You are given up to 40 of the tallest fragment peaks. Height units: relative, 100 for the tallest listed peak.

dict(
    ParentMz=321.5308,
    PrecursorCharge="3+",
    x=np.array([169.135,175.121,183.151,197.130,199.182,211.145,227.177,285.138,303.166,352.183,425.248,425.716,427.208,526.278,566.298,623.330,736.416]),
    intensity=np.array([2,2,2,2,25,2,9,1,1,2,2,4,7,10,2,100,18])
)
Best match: LLLPVDHR
Conf.: very strong, 99%
Mods: none
Chemical formula: C44H75N13O11
Error: -0.3 ppm
Matched intensity: 95%
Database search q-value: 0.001
Order not shown by the fragments: D6-H7
Annotated peaks: y1 = 175.121 | y3 = 427.208 | y4 = 526.278 | y5 = 623.330 | y6 = 736.416 | b2 = 227.177 | y5-H2O++ = 303.166 | a2 = 199.182 | internal PV-CO = 169.135 | internal LP-CO = 183.151 | internal PV = 197.130 | internal LP = 211.145

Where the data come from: This sample is of Diplonema papillatum origin. Recorded for this sample: strain: ATCC 50162; material: cells; medium: ocean salt medium with 1% horse serum and 0.04% yeast extract; time: late exponential phase. Digestion: trypsin. MS used: LTQ Orbitrap Elite. The software merged each recognised isotope cluster into one peak at charge 1.